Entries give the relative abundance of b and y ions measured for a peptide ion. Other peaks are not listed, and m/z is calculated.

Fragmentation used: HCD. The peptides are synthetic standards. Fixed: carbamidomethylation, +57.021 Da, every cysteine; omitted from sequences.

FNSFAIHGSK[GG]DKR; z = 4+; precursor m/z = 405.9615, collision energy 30
175.119[13%] = y1
262.119[9%] = b2
303.214[59%] = y2
314.502[12%] = y7+++
349.151[3%] = b3
352.197[4%] = y8+++
374.209[7%] = y5++
375.876[8%] = y9+++
402.720[19%] = y6++
418.241[3%] = y3
424.898[8%] = y10+++
453.909[3%] = y11+++
471.249[100%] = y7++
527.791[27%] = y8++
563.310[72%] = y9++
636.844[25%] = y10++
660.379[2%] = y4
680.360[11%] = y11++
747.411[9%] = y5
804.432[38%] = y6
941.491[12%] = y7

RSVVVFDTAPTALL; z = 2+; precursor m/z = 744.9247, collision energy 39
132.102[4%] = y1
244.140[2%] = b2
245.186[20%] = y2
316.223[1%] = y3
343.209[4%] = b3
402.224[2%] = b7++
442.277[17%] = b4
452.748[12%] = b8++
514.324[10%] = y5
541.346[50%] = b5
688.414[19%] = b6
803.441[70%] = b7
904.489[35%] = b8
975.526[100%] = b9
1146.641[2%] = y11
1173.626[7%] = b11
1244.663[12%] = b12

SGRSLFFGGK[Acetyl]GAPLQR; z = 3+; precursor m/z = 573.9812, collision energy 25
175.119[4%] = y1
257.161[26%] = y4++
292.679[4%] = y5++
303.178[3%] = y2
406.243[16%] = y7++
416.262[2%] = y3
426.722[1%] = b8++
434.754[8%] = y8++
463.264[8%] = y9++
501.278[4%] = b5
513.314[77%] = y4
536.799[12%] = y10++
540.285[21%] = b10++
568.796[25%] = b11++
584.352[14%] = y5
604.315[18%] = b12++
610.333[5%] = y11++
641.373[100%] = y6
648.346[18%] = b6
795.415[20%] = b7
811.478[5%] = y7
852.436[17%] = b8
868.500[6%] = y8
909.458[12%] = b9
925.521[11%] = y9
1079.563[4%] = b10
1136.585[4%] = b11
1207.622[8%] = b12